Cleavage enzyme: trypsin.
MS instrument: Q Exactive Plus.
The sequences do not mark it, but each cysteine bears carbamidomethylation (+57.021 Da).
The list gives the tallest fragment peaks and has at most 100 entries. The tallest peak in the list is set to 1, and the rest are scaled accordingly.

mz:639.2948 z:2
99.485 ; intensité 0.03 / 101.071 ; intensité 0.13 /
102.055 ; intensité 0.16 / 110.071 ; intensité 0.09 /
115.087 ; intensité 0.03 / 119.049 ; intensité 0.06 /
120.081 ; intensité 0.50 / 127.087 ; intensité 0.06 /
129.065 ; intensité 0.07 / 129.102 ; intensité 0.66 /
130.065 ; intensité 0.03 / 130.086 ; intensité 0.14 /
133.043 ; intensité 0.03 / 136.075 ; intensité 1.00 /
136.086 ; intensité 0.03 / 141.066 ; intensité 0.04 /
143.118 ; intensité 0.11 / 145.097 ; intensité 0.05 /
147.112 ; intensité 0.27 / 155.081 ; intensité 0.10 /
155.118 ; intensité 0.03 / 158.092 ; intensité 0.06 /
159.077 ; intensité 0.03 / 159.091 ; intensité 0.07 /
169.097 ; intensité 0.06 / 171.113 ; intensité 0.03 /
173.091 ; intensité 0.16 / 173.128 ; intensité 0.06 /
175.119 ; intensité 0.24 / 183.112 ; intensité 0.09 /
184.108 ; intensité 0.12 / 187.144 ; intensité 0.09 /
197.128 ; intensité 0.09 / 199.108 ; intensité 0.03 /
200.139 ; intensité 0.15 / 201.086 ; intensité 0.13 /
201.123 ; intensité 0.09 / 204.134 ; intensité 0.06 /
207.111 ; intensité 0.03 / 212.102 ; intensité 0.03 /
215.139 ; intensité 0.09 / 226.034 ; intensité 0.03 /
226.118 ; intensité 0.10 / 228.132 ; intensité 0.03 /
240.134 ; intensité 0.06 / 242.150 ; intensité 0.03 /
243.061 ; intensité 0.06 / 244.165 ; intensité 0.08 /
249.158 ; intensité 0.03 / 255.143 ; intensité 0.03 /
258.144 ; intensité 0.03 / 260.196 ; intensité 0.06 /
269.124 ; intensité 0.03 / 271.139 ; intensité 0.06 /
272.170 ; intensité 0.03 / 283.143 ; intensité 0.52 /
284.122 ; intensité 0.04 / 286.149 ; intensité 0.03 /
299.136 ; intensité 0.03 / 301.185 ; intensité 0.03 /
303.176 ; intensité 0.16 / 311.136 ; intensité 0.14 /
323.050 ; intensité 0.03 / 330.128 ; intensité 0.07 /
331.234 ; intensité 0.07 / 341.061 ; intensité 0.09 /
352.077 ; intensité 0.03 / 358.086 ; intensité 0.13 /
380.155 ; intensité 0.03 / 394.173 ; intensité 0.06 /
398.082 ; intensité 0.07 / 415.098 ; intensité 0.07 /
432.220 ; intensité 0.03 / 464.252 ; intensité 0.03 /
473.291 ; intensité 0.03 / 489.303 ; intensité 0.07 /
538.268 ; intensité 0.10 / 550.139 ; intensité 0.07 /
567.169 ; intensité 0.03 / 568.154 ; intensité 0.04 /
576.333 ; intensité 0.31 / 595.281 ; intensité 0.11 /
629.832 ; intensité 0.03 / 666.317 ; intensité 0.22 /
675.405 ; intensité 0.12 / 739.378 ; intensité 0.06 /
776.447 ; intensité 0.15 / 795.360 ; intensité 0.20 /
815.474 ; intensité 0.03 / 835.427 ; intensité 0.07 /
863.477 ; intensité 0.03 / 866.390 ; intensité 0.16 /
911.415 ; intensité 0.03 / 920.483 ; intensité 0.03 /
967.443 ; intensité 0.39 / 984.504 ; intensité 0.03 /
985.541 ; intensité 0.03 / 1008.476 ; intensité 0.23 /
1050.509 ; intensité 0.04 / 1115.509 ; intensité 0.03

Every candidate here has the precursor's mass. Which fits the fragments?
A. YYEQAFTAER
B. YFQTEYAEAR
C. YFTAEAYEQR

Answer: C (YFTAEAYEQR).

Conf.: 99%
Assigned peaks: 101.071: Imm-Q | 102.055: Imm-E | 120.081: Imm-F | 136.075: Imm-Y | 158.092: y1-NH3 | 175.119: y1 | 283.143: a2 | 286.149: y2-NH3 | 303.176: y2 | 311.136: b2 | 394.173: b3-H2O | 432.220: y3 | 595.281: y4 | 666.317: y5 | 795.360: y6 | 866.390: y7 | 967.443: y8